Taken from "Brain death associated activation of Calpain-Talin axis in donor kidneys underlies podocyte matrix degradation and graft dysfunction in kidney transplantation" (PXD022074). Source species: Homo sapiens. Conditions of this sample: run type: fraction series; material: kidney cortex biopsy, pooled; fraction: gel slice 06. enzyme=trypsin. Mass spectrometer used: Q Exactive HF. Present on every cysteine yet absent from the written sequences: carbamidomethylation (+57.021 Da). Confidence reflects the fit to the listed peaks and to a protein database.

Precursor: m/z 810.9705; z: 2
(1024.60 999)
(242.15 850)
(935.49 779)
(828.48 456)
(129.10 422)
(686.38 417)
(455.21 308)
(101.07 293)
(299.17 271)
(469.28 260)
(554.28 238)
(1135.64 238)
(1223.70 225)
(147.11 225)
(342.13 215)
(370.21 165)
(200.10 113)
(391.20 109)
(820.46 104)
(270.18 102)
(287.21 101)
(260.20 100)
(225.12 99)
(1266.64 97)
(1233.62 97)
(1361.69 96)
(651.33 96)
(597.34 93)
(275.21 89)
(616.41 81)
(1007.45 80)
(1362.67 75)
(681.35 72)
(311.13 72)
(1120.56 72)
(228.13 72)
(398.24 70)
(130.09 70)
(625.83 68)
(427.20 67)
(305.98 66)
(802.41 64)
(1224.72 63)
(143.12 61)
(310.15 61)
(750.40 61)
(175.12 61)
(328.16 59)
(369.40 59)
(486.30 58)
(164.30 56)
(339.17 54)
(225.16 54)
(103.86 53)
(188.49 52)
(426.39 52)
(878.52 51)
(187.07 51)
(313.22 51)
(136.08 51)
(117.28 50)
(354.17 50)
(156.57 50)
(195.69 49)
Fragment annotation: y1 at 147.11, y2 at 275.21, y5 at 616.41, y7 at 828.48, y9 at 1024.60, y11 at 1223.70, b3 at 270.18, b4 at 398.24, b5 at 469.28, b6 at 597.34, y1-NH3 at 130.09, y10-NH3 at 1135.64, a2 at 129.10, int GLQ at 299.17, int PDE at 342.13, int GLQA at 370.21, int PDEI at 455.21, int PDEIV at 554.28, int PVPDEI at 651.33, imm. Q at 101.07
Sequence: VGLQAQPVPDEIVKK (0.99)
Modifications: none
Chemical formula: C73H125N19O22
Monoisotopic mass: 1619.9247 Da
Intensity explained: 50%
Cleavages seen: 8 of 14
Source protein: Ankyrin-3 (ANK3, Q12955)
Protein positions: 1177-1191
Protein's organism: Homo sapiens
Neutral mass: 1619.926 Da